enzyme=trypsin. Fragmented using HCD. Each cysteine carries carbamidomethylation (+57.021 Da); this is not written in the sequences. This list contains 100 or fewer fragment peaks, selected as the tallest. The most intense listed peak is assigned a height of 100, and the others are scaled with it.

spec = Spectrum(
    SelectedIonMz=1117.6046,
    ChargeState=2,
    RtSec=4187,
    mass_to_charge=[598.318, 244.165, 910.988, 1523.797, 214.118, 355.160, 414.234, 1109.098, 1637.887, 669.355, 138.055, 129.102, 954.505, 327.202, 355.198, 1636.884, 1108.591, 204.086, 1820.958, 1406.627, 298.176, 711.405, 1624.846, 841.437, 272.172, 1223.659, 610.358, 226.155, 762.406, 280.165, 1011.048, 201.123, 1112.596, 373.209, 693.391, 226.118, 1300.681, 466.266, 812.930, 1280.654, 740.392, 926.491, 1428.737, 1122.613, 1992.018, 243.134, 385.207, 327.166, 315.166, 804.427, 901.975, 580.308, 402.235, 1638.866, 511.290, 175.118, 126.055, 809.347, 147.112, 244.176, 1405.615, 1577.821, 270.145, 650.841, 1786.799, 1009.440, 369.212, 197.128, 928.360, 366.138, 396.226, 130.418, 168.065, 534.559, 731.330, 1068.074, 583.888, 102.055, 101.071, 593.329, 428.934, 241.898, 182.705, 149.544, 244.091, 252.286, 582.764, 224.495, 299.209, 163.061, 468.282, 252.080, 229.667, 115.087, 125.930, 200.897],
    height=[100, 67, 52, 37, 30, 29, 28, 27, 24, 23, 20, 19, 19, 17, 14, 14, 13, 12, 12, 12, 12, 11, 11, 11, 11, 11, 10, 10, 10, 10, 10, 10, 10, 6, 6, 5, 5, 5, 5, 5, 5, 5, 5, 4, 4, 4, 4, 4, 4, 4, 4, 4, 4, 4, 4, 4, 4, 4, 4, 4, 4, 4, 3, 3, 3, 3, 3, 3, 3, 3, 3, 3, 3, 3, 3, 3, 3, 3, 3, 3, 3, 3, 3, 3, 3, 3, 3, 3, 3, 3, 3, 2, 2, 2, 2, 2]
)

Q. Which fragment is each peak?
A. 147.112 y1, 244.165 y2, 373.209 y3, 598.318 y5, 669.355 y6, 740.392 y7, 841.437 y8, 1112.596 y11, 1523.797 y15, 762.406 y15++, 1624.846 y16, 812.930 y16++, 1820.958 y18, 910.988 y18++, 954.505 y19++, 1011.048 y20++, 1068.074 y21++, 214.118 b2, 327.202 b3, 414.234 b4, 511.290 b5, 610.358 b6, 711.405 b7, 1122.613 b11, 1223.659 b12, 1636.884 b17, 129.102 y1-H2O, 226.155 y2-H2O, 355.198 y3-H2O, 580.308 y5-H2O, 901.975 y18-H2O++, 396.226 b4-H2O, 593.329 b6-NH3, 693.391 b7-H2O, 299.209 a3, 1108.591 precursor-H2O++, 1109.098 precursor-NH3++, 197.128 int PV, 201.123 int LS, 226.118 int PQ, 270.145 int TPA, 280.165 int LSP-H2O, 298.176 int LSP, 315.166 int NLS, 355.160 int PQE, 369.212 int VTPA, 385.207 int SPVT, 466.266 int PVTPA, 101.071 immonium Q, 102.055 immonium E, 1637.887 b17 iso1

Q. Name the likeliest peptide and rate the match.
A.
#1 VNLSPVTPAKDTGLTAAPQEPK (99%)

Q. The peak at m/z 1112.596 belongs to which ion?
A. The peak at m/z 1112.596 is assigned to y11, which represents the last 11 residues (TGLTAAPQEPK), charge 1+.

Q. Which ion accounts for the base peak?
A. Peak m/z 598.318 -> y5: the last 5 residues (PQEPK), charge 1+.